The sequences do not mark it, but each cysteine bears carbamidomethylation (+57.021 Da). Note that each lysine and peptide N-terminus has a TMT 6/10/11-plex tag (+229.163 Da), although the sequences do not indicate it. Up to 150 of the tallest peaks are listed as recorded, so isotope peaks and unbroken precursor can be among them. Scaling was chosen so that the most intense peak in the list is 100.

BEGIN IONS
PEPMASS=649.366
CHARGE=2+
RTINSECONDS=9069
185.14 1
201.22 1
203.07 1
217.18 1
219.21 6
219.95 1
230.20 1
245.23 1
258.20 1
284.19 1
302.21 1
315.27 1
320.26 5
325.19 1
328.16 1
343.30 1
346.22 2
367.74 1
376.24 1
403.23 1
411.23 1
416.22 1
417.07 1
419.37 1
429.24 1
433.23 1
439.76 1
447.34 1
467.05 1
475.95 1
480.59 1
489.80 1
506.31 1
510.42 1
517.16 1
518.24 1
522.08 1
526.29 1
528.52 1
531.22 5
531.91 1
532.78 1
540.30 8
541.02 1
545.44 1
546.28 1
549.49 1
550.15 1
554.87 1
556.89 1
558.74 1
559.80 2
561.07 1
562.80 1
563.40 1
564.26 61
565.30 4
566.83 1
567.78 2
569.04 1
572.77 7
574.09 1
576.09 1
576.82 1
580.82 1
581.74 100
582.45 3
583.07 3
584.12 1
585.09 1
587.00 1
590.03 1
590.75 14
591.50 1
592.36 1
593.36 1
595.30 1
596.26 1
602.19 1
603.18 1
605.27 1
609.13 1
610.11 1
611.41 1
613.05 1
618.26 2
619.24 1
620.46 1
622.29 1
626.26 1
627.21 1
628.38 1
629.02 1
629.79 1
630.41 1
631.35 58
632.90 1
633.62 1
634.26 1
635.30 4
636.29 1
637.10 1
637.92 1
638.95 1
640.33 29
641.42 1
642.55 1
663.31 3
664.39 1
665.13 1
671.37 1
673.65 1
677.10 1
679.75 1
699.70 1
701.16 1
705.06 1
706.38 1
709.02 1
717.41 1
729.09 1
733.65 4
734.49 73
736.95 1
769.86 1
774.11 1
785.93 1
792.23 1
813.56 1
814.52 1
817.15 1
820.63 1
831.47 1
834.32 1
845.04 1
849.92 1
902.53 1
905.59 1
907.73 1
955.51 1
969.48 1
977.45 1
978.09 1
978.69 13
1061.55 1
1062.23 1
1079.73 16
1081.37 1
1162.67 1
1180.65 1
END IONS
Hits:
  LYEVPFTTV [99%]
Formula: C60[13C]4H97N10[15N]O17
Bond coverage: 4 of 8
From protein: phenylalanine--tRNA ligase (PAPYR_881, A0ABQ8UT16)
Observed mass: 1296.717 Da
Assigned peaks: 219.21 y2 | 320.26 y3 | 564.26 y5 | 565.30 y5 isotope | 635.30 b3 | 636.29 b3 isotope | 640.33 p-H2O++ | 663.31 y6 | 664.39 y6 isotope | 734.49 b4 | 978.69 b6 | 1079.73 b7

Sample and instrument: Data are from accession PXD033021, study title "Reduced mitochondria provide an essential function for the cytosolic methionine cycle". The sample material stems from Paratrimastix pyriformis. Recorded for this sample: material: cells; tmt channels: differential centrifugation subcellular fractions (LOPIT). Proteins were subjected to digestion with trypsin. Spectra from Orbitrap Fusion, fragmentation method CID. MS2 resolution: low (0.5 m/z tolerance).